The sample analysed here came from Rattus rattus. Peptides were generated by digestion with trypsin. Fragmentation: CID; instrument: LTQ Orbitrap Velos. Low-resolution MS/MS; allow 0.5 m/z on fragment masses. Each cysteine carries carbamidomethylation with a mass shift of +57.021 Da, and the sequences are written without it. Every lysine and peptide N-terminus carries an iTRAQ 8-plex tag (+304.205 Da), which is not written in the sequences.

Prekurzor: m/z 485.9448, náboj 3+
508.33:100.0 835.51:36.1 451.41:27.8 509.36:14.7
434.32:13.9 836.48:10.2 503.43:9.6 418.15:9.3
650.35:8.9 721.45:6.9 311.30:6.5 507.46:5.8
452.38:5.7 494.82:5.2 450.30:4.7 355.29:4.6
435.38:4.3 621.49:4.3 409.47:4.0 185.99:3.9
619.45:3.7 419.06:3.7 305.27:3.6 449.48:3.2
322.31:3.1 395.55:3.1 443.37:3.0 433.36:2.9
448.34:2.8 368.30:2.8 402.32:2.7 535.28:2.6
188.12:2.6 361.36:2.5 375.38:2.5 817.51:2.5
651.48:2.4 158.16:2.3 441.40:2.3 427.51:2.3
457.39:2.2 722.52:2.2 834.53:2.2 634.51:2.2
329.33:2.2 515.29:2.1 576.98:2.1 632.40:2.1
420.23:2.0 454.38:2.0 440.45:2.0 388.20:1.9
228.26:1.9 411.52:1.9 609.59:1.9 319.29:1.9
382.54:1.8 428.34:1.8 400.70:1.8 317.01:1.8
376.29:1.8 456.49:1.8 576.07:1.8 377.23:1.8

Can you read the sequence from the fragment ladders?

The uncharged mass of the precursor at m/z 485.9448 (3+) is 1454.813 Da.

y ladder, read from the C-terminal end, beginning with water plus a proton (19.018):
y1 451.41: +432.39 = K(+304.21)
y2 508.33: +56.92 = G
y3 621.49: +113.16 = L/I
End of the y ladder to MH+: 834.33 = a stretch of undetermined residues

Reading from the N-terminal end, the b series starts at a proton (1.007):
b1 434.32: +433.31 = E with the terminal +304.21
b2 535.28: +100.96 = T
b3 650.35: +115.07 = D
b4 721.45: +71.10 = A
b5 835.51: +114.06 = N
Step from the last b ion to MH+ less water: 602.30 = a stretch of undetermined residues

It matches ETDANLGK, which is 1454.819 Da by calculation. Caveat: nothing in these steps tells L from I.

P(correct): 99%
Marked peaks: y2 at 508.33; b5 at 835.51; y1 at 451.41; y2 13C at 509.36; b1 at 434.32; b5 13C at 836.48; b7^2+ at 503.43; b5^2+ at 418.15; b3 at 650.35; b4 at 721.45; a2 at 507.46; y1 13C at 452.38; b1 13C at 435.38; y3 at 621.49; y1-H2O at 433.36; y4^2+ at 368.30; b2 at 535.28; b5-H2O at 817.51; b3 13C at 651.48; b4 13C at 722.52; b3-H2O at 632.40